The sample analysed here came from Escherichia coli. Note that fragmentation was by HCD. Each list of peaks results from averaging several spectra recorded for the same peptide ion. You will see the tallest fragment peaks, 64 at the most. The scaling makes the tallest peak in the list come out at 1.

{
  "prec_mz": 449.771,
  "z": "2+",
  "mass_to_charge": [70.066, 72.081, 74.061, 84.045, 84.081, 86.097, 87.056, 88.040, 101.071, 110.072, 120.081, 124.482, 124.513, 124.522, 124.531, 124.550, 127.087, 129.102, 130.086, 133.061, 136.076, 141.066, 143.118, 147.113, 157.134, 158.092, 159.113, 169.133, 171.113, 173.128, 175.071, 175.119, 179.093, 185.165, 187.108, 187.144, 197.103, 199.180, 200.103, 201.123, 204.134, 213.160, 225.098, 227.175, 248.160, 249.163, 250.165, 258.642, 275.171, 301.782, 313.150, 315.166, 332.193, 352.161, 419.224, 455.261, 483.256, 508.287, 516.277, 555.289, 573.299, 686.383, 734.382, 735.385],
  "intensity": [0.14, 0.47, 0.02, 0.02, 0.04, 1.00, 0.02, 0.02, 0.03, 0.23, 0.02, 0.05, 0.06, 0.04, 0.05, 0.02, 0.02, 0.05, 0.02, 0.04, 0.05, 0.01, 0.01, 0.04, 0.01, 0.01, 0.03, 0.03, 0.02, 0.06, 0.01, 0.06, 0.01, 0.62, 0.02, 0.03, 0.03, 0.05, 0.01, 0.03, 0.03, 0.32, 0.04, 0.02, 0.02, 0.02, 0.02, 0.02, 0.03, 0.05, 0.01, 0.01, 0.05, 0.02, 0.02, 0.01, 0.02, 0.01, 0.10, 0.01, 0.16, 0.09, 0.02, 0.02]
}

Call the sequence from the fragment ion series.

With a charge of 2+, the precursor at m/z 449.771 amounts to 897.527 Da as a neutral molecule.

y series | from C-terminus | start H2O + H+ (19.018):
y1 147.113: +128.095 = K
y2 204.134: +57.021 = G
y3 275.171: +71.037 = A
y4 332.193: +57.022 = G
y5 419.224: +87.031 = S
y6 516.277: +97.053 = P
y7 573.299: +57.022 = G
y8 686.383: +113.084 = L/I
Subtracting the last y ion from MH+: 212.15 = perhaps L/I + V (order unknown)

Reading, N- to C-terminus: [gap 212.15]LGPSGAGK (unresolved stretches are given as masses). Mass does not tell L from I, so L stands for either.

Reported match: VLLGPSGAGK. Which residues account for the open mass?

Gap 212.15 -> VL (212.152)
The whole peptide comes to 897.528 Da, against 897.527 measured.

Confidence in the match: 0.99
Ion assignments:
mz,ion
70.066,Imm-P
72.081,Imm-V
84.081,Imm-K-NH3
86.097,Imm-L/I
129.102,y1-H2O
130.086,y1-NH3
143.118,int LG-CO
147.113,y1
171.113,int LG
185.165,a2
187.108,y2-NH3
199.180,int LL-CO
204.134,y2
213.160,b2
227.175,int LL
258.642,y6²⁺
275.171,y3
313.150,int PSGA
315.166,y4-NH3
332.193,y4
419.224,y5
516.277,y6
555.289,y7-H2O
573.299,y7
686.383,y8